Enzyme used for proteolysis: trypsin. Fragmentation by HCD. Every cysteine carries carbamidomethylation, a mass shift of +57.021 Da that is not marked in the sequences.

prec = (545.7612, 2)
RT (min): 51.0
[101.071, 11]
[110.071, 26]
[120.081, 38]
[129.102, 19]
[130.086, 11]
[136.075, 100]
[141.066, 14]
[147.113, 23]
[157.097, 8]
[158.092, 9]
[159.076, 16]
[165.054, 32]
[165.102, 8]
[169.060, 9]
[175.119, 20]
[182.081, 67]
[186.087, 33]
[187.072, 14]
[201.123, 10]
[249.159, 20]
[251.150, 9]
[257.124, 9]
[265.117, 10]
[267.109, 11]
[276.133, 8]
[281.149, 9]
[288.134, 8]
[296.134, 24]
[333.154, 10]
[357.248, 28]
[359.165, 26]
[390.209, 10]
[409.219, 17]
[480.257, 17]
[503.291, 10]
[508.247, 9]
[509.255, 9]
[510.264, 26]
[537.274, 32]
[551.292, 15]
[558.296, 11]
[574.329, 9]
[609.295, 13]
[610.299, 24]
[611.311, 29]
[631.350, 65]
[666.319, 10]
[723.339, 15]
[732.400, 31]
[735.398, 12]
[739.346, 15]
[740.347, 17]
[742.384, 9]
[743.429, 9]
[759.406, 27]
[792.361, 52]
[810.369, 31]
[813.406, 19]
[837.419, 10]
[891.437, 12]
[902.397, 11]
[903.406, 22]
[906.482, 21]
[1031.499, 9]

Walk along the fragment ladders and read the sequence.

The neutral mass of the precursor (m/z 545.7612, 2+) is 1089.508 Da.

For the b series, read from the N-terminus and start from a proton (1.007):
b2 159.076: +158.069 = possibly A + S, or G + T (order not shown)
b3 296.134: +137.058 = H
b4 409.219: +113.085 = L/I
b5 480.257: +71.038 = A
b6 551.292: +71.035 = A
b7 666.319: +115.027 = D
b8 723.339: +57.020 = G
b9 810.369: +87.030 = S
Step from the last b ion to MH+ less water: 262.14 = possibly V + Y (order not shown)

So far the sequence reads {158.069}HLAADGS{262.14}, with masses in place of the unread parts. Any L could be I.

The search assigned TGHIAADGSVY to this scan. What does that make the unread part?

158.069 = TG (calculated 158.069)
262.14 = VY (calculated 262.132)
The whole peptide comes to 1089.509 Da, against 1089.508 measured.

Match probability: 99%
Marked peaks:
  182.081 y1
  281.149 y2
  159.076 b2
  296.134 b3
  409.219 b4
  480.257 b5
  551.292 b6
  666.319 b7
  723.339 b8
  810.369 b9
  141.066 b2-H2O
  792.361 b9-H2O
  891.437 b10-H2O
  110.071 Imm-H
  136.075 Imm-Y